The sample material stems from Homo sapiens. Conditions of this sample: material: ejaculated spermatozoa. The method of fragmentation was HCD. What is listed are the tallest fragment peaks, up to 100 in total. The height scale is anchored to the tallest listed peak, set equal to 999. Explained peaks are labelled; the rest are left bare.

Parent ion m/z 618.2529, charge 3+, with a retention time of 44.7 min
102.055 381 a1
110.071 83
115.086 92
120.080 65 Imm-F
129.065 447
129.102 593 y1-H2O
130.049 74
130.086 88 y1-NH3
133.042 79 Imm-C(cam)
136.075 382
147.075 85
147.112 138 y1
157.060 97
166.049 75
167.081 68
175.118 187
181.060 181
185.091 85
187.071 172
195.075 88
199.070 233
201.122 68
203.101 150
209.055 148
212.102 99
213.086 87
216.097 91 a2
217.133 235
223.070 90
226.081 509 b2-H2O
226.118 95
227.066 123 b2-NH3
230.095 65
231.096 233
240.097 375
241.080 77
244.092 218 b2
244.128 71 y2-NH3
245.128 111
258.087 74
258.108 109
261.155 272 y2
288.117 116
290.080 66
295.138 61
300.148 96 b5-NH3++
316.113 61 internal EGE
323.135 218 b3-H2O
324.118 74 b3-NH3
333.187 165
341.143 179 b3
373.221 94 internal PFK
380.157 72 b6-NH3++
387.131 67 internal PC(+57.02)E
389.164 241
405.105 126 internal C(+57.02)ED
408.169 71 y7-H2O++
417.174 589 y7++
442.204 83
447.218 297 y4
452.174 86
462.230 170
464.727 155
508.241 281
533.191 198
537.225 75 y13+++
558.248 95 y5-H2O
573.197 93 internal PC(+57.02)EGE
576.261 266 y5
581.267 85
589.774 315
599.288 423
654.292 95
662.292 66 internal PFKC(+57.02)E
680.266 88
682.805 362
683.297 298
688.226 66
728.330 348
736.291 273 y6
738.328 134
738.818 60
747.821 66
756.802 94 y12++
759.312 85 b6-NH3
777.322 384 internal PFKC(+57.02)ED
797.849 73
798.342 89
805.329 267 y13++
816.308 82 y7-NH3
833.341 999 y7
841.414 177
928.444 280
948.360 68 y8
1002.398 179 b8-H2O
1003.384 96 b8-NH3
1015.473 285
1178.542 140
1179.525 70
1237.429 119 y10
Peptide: ENPFKC(+57.02)EDPC(+57.02)EGENK (prob. 0.99)
Mods: carbamidomethylation on C6 and carbamidomethylation on C10; Molecular formula: C75H113N21O30S2; Calculated mass: 1851.7404 Da; Precursor mass error: -1.9 ppm; Intensity explained: 45%; Bond coverage: 10 of 14; Residues whose order the peaks leave open: E1-N2, F4-K5, C6-E7, G12-E13